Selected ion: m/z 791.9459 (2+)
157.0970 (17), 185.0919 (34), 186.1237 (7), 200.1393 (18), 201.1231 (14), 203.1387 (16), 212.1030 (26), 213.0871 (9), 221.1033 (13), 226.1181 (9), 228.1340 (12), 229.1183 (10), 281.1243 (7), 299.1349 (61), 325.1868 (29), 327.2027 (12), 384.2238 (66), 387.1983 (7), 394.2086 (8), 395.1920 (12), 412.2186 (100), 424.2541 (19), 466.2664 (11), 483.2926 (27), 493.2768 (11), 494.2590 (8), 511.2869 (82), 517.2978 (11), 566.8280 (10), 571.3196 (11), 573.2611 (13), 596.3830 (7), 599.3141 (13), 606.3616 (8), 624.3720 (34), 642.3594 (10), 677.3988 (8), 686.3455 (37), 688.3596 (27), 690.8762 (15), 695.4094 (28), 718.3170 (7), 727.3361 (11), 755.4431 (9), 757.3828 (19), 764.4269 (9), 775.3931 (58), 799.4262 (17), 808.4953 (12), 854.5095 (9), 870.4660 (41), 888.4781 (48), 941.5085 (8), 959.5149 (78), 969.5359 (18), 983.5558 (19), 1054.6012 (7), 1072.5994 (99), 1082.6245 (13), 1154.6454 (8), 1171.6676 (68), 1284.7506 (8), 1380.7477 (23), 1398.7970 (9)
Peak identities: y2 +LA (203.1387) | y5 +KAD (517.2978) | y7 +GN (688.3596) | y8 +S (775.3931) | y9 +L (888.4781) | y10 +A (959.5149) | y11 +I (1072.5994) | y12 +V (1171.6676) | y13 +I (1284.7506) | y14 +N (1398.7970) | b2 +SP (185.0919) | b3 +N (299.1349) | b4 +I (412.2186) | b5 +V (511.2869) | b6 +I (624.3720) | b7 +A (695.4094) | b8 +L (808.4953) | b14 (1380.7477) | b14++ (690.8762) | y8-H2O (757.3828) | y9-H2O (870.4660) | y10-H2O (941.5085) | y12-NH3 (1154.6454) | b3-H2O (281.1243) | b4-H2O (394.2086) | b4-NH3 (395.1920) | b5-H2O (493.2768) | b5-NH3 (494.2590) | b6-H2O (606.3616) | b7-H2O (677.3988) | a2 (157.0970) | a4 (384.2238) | a5 (483.2926) | internal KA (200.1393) | internal LS (201.1231) | internal PN (212.1030) | internal NI (228.1340) | internal DL (229.1183) | internal PNI (325.1868) | internal NIV (327.2027) | internal SGNK (387.1983) | internal PNIV (424.2541)
Peptide: SPNIVIALSGNKADLA
Chance of being right: 0.99
PTMs: none
Chemical formula: C69H119N19O23
Mass error: +2.9 ppm
Species: Homo sapiens
Measured neutral mass: 1581.877 Da
Order taken from the database: S1-P2, G10-N11, K12-D14, L15-A16

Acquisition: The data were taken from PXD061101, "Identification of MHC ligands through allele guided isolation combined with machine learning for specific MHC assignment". This one is from Homo sapiens. The sample: strain: LP-1; material: cell line MHC class I immunopeptides; extract: 35% acetonitrile C18 elution. The peptides went into the measurement without being digested by a protease. Peptides were fragmented with HCD and the spectra were recorded on Q Exactive.